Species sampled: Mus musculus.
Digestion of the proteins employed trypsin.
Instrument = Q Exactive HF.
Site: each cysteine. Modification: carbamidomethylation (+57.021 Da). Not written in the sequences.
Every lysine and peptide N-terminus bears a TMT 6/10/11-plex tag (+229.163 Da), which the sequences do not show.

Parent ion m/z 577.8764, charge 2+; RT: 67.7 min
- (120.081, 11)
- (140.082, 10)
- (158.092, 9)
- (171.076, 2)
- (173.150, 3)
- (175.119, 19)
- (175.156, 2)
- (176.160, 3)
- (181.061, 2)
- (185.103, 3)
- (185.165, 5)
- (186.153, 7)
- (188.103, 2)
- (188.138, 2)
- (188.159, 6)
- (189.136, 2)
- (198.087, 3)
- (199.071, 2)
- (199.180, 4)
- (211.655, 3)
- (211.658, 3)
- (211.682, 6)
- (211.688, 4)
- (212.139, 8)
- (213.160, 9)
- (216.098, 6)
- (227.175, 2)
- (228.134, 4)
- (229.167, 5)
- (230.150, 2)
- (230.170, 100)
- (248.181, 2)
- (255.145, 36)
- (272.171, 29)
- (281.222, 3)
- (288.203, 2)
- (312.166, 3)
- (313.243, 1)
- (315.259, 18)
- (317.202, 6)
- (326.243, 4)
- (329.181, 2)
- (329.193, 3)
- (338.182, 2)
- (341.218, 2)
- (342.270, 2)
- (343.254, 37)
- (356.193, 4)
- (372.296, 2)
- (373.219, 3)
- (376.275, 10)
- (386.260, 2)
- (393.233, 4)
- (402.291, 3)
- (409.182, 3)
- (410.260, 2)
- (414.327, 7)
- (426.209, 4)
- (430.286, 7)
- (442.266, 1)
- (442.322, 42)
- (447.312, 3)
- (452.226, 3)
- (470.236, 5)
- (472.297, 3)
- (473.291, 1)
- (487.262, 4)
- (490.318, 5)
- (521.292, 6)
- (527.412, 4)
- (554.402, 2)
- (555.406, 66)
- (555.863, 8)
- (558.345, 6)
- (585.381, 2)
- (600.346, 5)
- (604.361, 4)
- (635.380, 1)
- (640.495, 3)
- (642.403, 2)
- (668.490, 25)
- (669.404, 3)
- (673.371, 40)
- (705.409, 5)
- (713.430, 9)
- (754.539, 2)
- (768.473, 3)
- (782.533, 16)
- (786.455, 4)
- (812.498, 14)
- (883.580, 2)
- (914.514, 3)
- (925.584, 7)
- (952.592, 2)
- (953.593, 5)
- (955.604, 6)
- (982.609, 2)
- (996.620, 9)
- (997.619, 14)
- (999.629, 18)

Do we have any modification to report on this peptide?
No, none.

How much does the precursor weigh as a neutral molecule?
Computed: 1153.738 Da. Method: (m/z − 1.00728) × 2.

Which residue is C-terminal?
Arginine, written R.

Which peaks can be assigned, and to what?
intact tag (230.170); b3 (555.406); b2 (442.322); b1 (343.254); y2-NH3 (255.145); y2 (272.171); b4 (668.490); y1 (175.119); a1 (315.259); b5 (782.533); y7 (812.498); y6 (713.430); y1-NH3 (158.092); internal VL (213.160); a2 (414.327); internal NT (216.098); internal VL-CO (185.165); y4-NH3 (470.236); y5 (600.346); y4 (487.262); y3-NH3 (356.193); a3 (527.412); internal VLI (326.243); internal IN (228.134); internal LI-CO (199.180); y3 (373.219); a4 (640.495); internal NT-H2O (198.087); internal LI (227.175); internal INT (329.181); internal LIN (341.218); b6 (883.580); a5 (754.539); internal NT-CO (188.103); internal LINT (442.266)

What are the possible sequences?
LVLINTPR (very high, 99%)

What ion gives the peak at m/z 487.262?
The m/z 487.262 peak is y4, meaning the last 4 residues (NTPR), charge 1+.

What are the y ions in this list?
y1, y2, y3, y4, y5, y6 and y7.

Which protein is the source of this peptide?
Putative hydroxypyruvate isomerase (Hyi, Q8R1F5), residues 59 to 66.

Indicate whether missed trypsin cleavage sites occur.
None present.